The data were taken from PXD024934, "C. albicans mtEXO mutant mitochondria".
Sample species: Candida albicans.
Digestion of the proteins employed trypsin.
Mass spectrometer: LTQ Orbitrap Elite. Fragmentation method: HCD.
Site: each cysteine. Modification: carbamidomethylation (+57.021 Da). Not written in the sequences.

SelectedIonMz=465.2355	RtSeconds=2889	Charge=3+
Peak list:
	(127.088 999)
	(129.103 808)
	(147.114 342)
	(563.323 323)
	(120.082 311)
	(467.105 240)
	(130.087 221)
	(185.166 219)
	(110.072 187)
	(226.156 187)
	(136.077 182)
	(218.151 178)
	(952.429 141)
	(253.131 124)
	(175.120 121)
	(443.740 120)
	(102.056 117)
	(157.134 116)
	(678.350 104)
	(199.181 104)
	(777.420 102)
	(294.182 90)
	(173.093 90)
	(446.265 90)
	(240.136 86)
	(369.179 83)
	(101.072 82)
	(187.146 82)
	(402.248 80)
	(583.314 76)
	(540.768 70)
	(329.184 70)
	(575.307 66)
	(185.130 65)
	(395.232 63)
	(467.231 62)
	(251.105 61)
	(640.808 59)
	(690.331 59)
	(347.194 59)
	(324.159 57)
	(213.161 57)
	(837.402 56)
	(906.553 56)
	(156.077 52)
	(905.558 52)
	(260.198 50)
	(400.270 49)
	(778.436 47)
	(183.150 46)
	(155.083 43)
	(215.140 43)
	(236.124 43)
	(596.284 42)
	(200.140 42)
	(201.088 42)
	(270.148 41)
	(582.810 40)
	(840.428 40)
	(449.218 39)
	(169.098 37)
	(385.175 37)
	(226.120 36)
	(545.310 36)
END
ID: IAEKDFDEVEAK (99%)
PTMs: none; Chemical formula: C61H96N14O23; Bond coverage: 11 of 11; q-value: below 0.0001; Source protein: Lipid-binding protein (LSP1, Q59KV8); Residues: 303-314; Neutral mass: 1392.685 Da; Order taken from the database: none
Fragment ions: 102.056: imm. E, 120.082: imm. F, 129.103: y_1-H2O, 130.087: y_1-NH3, 147.114: y_1, 157.134: a_2, 185.130: b_2, 200.140: y_2-H2O, 218.151: y_2, 270.148: b_5-H2O 2+, 329.184: y_3-H2O, 347.194: y_3, 446.265: y_4, 540.768: y_9 2+, 575.307: y_5, 596.284: y_10-H2O 2+, 640.808: y_11 2+, 690.331: y_6, 837.402: y_7, 952.429: y_8